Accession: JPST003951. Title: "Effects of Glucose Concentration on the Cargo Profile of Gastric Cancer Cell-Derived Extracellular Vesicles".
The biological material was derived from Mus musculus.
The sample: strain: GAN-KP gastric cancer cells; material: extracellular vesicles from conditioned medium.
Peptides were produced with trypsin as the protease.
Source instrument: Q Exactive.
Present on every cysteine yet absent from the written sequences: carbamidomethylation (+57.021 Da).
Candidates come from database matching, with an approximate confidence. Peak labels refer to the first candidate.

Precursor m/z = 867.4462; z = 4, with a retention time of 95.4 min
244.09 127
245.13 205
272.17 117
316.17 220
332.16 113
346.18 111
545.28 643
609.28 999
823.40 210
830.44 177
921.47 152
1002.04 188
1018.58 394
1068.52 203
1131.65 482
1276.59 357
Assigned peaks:
y5: 609.28
y7 +TL: 823.40
y10 +SSA: 1068.52
b9: 1018.58
b10 +L: 1131.65
y5-CH4SO: 545.28
b7-H2O: 830.44
internal PF: 245.13
internal PFA: 316.17
internal PFT: 346.18
Possible sequences: {"KNPFTFLLGLLTPFATAFATCSSSATLPSM(+15.99)MK": 0.30, "KNPFTFLLGLLTPFATAFATCSSSATLPSMM(+15.99)K": 0.30}
The doubt is over which residue is modified.
Observed mass: 3465.756 Da